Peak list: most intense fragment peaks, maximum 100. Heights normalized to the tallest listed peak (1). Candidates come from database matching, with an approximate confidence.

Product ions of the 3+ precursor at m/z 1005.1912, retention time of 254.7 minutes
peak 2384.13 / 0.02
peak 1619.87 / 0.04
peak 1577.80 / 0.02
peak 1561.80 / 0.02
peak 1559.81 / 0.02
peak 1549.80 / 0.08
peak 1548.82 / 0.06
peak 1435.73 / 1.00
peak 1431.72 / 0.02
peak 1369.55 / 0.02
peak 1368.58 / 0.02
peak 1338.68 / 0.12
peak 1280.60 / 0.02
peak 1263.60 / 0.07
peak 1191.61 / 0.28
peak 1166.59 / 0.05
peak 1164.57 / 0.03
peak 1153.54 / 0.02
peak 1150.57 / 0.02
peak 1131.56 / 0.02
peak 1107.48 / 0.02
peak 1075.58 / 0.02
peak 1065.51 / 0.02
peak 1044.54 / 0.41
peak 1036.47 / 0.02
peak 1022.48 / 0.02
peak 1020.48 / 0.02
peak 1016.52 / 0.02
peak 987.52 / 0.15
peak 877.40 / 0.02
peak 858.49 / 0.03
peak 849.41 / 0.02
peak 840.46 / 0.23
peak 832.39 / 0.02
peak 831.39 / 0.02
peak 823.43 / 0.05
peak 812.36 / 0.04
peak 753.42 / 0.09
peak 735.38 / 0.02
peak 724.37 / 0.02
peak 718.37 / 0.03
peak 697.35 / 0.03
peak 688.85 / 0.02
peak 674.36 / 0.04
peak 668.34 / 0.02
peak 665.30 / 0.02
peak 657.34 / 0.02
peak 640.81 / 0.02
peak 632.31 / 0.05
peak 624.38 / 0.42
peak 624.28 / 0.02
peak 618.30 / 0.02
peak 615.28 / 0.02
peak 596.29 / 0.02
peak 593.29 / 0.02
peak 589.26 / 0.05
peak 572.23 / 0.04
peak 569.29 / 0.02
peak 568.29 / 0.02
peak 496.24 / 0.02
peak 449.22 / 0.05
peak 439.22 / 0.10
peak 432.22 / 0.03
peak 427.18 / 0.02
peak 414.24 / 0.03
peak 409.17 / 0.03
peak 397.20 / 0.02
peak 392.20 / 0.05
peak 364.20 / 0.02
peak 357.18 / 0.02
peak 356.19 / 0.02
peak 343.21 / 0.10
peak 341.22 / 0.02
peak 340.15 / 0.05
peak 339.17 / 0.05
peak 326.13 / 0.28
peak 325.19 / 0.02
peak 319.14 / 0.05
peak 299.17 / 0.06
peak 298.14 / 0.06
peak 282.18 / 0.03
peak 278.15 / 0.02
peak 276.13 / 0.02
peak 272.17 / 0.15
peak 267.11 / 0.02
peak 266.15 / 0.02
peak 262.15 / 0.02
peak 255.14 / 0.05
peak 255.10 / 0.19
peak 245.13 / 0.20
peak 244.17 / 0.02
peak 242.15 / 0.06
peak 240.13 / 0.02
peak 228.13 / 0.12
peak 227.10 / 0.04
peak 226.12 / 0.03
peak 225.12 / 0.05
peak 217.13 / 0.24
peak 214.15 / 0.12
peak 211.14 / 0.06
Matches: {"QLDSYKNGFLNLALPFFGFSEPLAAPR with an M+1 precursor": "90%"}
Mods: none
Theoretical neutral mass: 3011.5545 Da
Backbone bonds with an ion: 18 of 26
From protein: Ubiquitin-like modifier-activating enzyme 1 (UBA1, P22314)
Protein's organism: Homo sapiens
Precursor neutral mass: 3012.552 Da (M+1 peak)
Assignments: 1435.73 is y13, 624.38 is y6, 1044.54 is y10, 1191.61 is y11, 217.13 is PF-CO internal, 840.46 is y8, 245.13 is PF internal, 987.52 is y9, 272.17 is y2, 1338.68 is y12, 228.13 is LN internal, 214.15 is a2, 343.21 is y3, 753.42 is y7, 1263.60 is b11-NH3, 299.17 is NLA internal, 242.15 is b2, 1548.82 is y14, 211.14 is LP internal, 255.14 is y2-NH3, 589.26 is b5-H2O, 225.12 is b2-NH3, 319.14 is NGF internal, 1166.59 is b10, 392.20 is PFF internal, 340.15 is b3-NH3, 823.43 is y8-NH3, 632.31 is b11-NH3++, 339.17 is b3-H2O, 449.22 is PFFG internal, 227.10 is EP internal, 1619.87 is y15, 718.37 is y13++, 414.24 is y4, 697.35 is b12++, 282.18 is ALP internal, 432.22 is NGFL internal, 357.18 is b3, 427.18 is b4-NH3, 688.85 is b12-NH3++, 1577.80 is b14, 1559.81 is b14-H2O, 341.22 is LNL internal, 849.41 is b7, 832.39 is b7-NH3, 724.37 is b13-NH3++, 831.39 is b7-H2O, 596.29 is PFFGF internal, 640.81 is b11++, 1036.47 is b9-NH3, 240.13 is AAP internal

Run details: Sample: Homo sapiens. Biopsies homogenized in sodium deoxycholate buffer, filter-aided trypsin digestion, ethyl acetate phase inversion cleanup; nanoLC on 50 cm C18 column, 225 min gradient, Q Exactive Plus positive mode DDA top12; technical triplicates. Conditions of this sample: material: colon mucosa biopsy; clinical group: rheumatoid arthritis, gastrointestinal healthy; method: label-free LC-MS/MS, Q Exactive Plus, positive DDA. Peptides were generated by digestion with trypsin. The technique used to fragment the peptides was HCD.